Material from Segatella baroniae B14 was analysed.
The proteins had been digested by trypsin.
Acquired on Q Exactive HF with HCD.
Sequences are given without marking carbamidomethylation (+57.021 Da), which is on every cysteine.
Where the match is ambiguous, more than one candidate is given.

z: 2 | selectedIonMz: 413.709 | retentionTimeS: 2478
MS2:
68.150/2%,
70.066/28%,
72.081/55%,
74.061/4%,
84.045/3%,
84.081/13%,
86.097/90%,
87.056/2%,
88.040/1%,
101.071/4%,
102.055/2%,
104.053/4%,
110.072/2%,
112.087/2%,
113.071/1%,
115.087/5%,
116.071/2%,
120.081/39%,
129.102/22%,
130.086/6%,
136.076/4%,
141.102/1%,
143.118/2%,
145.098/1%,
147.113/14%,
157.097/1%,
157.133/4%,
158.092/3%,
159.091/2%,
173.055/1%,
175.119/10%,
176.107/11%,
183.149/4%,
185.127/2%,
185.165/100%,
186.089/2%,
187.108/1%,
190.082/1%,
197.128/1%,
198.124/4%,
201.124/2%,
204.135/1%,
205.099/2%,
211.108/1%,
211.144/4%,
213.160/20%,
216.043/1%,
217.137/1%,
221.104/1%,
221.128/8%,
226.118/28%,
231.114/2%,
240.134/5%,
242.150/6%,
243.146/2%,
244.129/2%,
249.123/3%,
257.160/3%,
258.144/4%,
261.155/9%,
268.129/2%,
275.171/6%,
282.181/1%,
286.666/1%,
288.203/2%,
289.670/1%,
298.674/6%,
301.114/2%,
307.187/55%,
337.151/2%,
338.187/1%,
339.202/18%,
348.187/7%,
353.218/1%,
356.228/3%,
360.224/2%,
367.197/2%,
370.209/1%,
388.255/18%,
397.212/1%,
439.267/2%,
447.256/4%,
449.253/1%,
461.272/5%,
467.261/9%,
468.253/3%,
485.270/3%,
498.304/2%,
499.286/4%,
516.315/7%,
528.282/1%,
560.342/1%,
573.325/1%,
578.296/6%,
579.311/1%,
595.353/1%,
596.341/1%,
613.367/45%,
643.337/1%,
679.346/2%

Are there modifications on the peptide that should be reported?
No, none to report.

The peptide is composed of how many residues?
7 amino acid residues.

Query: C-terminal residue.
Lysine [K].

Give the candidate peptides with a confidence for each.
1) FTMSVNK 99%

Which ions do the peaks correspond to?
imm V = 72.081; imm F = 120.081; y1-18 = 129.102; y1 = 147.113; imm K-17 = 84.081; y2 = 261.155; a2 = 221.128; y1-17 = 130.086; y5 = 578.296; imm M = 104.053; y4 = 447.256; imm T = 74.061; b2 = 249.123; y6 = 679.346; y2-17 = 244.129; b2-18 = 231.114; y2-18 = 243.146; imm N = 87.056; y3 = 360.224

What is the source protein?
Uncharacterized protein (PBR_1584, D8DU24), residues 216 to 222.